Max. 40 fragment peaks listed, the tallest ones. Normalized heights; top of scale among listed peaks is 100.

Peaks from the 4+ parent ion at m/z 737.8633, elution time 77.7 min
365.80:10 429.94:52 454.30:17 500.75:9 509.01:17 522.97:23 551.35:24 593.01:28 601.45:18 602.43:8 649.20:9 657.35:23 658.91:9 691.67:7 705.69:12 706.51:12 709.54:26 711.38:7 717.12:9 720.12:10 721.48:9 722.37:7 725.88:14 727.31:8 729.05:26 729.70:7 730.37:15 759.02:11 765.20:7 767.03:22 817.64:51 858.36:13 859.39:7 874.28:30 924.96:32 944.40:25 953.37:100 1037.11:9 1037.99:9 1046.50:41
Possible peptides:
1. [TMT6plex]-SHFEQWGTLTDC[Carbamidomethyl]VVMRDPNTK[Acetyl]R | high, 99%
PTMs: a TMT 6/10/11-plex tag on the N-terminus, carbamidomethylation on C12 and acetylation on K21
Precursor mass error: -1.0 ppm
Precursor neutral mass: 2947.424 Da
Order not shown by the fragments: S1-H2, C12-D17, P18-R22
Peak identities: b(4)++ (365.80); b(5)++ (429.94); b(2) (454.30); b(6)++ (522.97); b(7)++ (551.35); b(3) (601.45); b(3) M+1 (602.43); y(5) (657.35); y(11)++ (709.54); b(4) (730.37); y(12)++ (767.03); y(13)++ (817.64); b(5) (858.36); b(5) M+1 (859.39); y(14)++ (874.28); y(15)++ (924.96); y(16)++ (953.37); y(17)-H2O++ (1037.11); y(17)++ (1046.50)

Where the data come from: The sample under study is from Homo sapiens. Sample conditions: material: cells; health: high grade serous ovarian cancer; extract: acetyl-lysine peptide enrichment (acetylome); multiplexed conditions: cell line pairs (platinum-sensitive and resistant), carboplatin 8 h, 24 h or vehicle, plus bridge channel. The sample was digested using trypsin. Spectra were acquired by CID fragmentation; the instrument was Orbitrap Fusion. MS2 resolution: low (0.5 m/z tolerance).